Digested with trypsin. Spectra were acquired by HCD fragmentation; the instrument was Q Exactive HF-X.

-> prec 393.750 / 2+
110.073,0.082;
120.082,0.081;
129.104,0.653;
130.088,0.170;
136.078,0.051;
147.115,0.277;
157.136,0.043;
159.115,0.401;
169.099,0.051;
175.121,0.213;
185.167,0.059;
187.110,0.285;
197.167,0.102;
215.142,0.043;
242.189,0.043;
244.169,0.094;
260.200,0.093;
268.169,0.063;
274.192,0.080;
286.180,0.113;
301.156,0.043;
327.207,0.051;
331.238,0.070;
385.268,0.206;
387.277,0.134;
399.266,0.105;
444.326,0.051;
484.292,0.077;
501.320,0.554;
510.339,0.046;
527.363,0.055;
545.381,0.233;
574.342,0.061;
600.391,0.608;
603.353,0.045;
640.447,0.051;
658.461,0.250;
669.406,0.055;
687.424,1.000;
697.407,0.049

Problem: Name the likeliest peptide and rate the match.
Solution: VSVNLVR (prob. 99%)

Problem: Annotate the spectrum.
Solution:
159.115,a2
169.099,b2-H2O
175.121,y1
187.110,b2
268.169,b3-H2O
274.192,y2
286.180,b3
301.156,int SVN
327.207,int VNL
387.277,y3
484.292,y4-NH3
501.320,y4
600.391,y5
687.424,y6
Likely also present: KLTLALK, 2+, precursor 393.78. Ions: y1 147.115, b2 242.189, y2 260.200, y3 331.238, y4 444.326, b5 527.363, b6 640.447, y6 658.461